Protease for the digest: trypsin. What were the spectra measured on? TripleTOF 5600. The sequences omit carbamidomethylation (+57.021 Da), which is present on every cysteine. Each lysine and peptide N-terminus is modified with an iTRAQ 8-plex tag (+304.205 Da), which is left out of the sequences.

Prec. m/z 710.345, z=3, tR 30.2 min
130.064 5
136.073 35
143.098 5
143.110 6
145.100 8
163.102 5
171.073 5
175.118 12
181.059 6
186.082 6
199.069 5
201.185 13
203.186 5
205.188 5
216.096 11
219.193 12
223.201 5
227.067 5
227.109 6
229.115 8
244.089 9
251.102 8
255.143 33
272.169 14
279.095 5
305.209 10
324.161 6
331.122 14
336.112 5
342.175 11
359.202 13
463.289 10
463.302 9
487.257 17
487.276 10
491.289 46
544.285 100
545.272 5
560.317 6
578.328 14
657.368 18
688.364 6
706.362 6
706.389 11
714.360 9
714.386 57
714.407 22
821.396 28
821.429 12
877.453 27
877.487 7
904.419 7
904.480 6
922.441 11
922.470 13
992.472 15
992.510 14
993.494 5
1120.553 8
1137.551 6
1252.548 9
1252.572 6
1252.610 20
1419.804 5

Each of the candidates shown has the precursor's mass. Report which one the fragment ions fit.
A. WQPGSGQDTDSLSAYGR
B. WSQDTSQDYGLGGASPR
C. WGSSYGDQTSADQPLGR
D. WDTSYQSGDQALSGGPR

WSQDTSQDYGLGGASPR, option B. b and y ion matches: 2 for A, 17 for B, 2 for C and 4 for D.

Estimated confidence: 0.99
Matched peaks:
- 544.29: y6
- 714.39: y8
- 491.29: b1
- 136.07: Y immonium
- 255.14: y2-NH3
- 821.40: b4
- 877.45: y9
- 657.37: y7
- 487.26: y5
- 992.47: y10
- 272.17: y2
- 331.12: SQD internal
- 578.33: b2
- 922.47: b5
- 359.20: y3
- 175.12: y1
- 706.39: b3
- 216.10: SQ internal
- 342.18: y3-NH3
- 305.21: intact tag
- 463.30: a1
- 1120.55: y11
- 251.10: DY-CO internal
- 1252.57: b8
- 688.36: b3-H2O
- 560.32: b2-H2O
- 1137.55: b7
- 279.10: DY internal